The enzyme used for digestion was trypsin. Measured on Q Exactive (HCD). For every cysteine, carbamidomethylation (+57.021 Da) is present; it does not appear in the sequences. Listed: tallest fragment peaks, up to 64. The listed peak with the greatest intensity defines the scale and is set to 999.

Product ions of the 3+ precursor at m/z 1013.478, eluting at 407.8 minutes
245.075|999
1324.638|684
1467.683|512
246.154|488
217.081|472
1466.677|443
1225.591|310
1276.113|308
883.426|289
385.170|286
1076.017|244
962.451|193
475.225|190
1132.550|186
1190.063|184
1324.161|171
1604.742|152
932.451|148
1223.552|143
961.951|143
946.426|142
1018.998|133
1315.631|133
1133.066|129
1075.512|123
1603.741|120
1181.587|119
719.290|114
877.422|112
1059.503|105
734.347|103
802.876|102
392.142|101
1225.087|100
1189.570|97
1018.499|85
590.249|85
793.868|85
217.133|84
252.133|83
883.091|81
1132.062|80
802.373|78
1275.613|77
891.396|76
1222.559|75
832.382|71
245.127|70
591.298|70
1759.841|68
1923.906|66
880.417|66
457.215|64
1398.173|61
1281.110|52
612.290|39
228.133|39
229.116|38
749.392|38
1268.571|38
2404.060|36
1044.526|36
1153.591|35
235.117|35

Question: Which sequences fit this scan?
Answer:
  DEFPTADLNLYGVHPFYLNIEDNDAR - 99%

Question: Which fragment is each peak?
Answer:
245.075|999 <b2>
1324.638|684 <unassigned>
1467.683|512 <y12 iso1>
246.154|488 <y2>
217.081|472 <a2>
1466.677|443 <y12>
1225.591|310 <unassigned>
1276.113|308 <unassigned>
883.426|289 <unassigned>
385.170|286 <PTAD internal>
1076.017|244 <y18 2+ iso1>
962.451|193 <y16 2+ iso1>
475.225|190 <y4>
1132.550|186 <unassigned>
1190.063|184 <y20 2+ iso1>
1324.161|171 <y23 2+>
1604.742|152 <y13 iso1>
932.451|148 <unassigned>
1223.552|143 <unassigned>
961.951|143 <y16 2+>
946.426|142 <y8>
1018.998|133 <y17 2+ iso1>
1315.631|133 <y23-NH3 2+>
1133.066|129 <unassigned>
1075.512|123 <y18 2+>
1603.741|120 <y13>
1181.587|119 <unassigned>
719.290|114 <y6>
877.422|112 <unassigned>
1059.503|105 <y9>
734.347|103 <unassigned>
802.876|102 <y13 2+ iso1>
392.142|101 <b3>
1225.087|100 <b21 2+>
1189.570|97 <y20 2+>
1018.499|85 <y17 2+>
590.249|85 <b5>
793.868|85 <y13-NH3 2+>
217.133|84 <FP-CO internal>
252.133|83 <unassigned>
883.091|81 <y23 3+>
1132.062|80 <y19 2+>
802.373|78 <y13 2+>
1275.613|77 <y22 2+>
891.396|76 <unassigned>
1222.559|75 <y10>
832.382|71 <y7>
245.127|70 <FP internal>
591.298|70 <unassigned>
1759.841|68 <y15>
1923.906|66 <unassigned>
880.417|66 <y15 2+>
457.215|64 <y4-H2O>
1398.173|61 <unassigned>
1281.110|52 <unassigned>
612.290|39 <unassigned>
228.133|39 <LN internal>
229.116|38 <DL internal>
749.392|38 <unassigned>
1268.571|38 <unassigned>
2404.060|36 <unassigned>
1044.526|36 <unassigned>
1153.591|35 <unassigned>
235.117|35 <HP internal>